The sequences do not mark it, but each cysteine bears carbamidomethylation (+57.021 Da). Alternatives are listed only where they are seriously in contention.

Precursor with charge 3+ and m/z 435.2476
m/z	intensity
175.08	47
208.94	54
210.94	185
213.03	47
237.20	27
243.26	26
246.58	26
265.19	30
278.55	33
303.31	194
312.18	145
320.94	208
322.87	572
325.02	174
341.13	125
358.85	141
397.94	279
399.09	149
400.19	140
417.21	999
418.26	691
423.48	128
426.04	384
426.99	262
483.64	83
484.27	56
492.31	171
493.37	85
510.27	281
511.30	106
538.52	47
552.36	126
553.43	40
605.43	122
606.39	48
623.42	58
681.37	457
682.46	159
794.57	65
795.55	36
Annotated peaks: 175.08 (y1), 303.31 (y5-H2O++), 312.18 (y5++), 341.13 (b6++), 397.94 (b7++), 483.64 (b9++), 492.31 (y4-H2O), 510.27 (y4), 511.30 (y4 isotope), 538.52 (y9-H2O++), 552.36 (b5), 553.43 (b5 isotope), 623.42 (y5), 681.37 (b6), 682.46 (b6 isotope), 794.57 (b7), 795.55 (b7 isotope)
Proposed sequence: [Delta:H(2)C(2)]-LALDLEIATYR
Confidence: possible
Runners-up: [Delta:H(2)C(2)]-LALDIEIATYR - possible
I/L variants: identical fragment masses.
Precursor neutral mass: 1302.721 Da

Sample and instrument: The sample was sourced from Arabidopsis thaliana. Proteolysis was carried out with trypsin. The instrument in this experiment was LTQ Orbitrap Velos. MS2 resolution: low (0.5 m/z tolerance).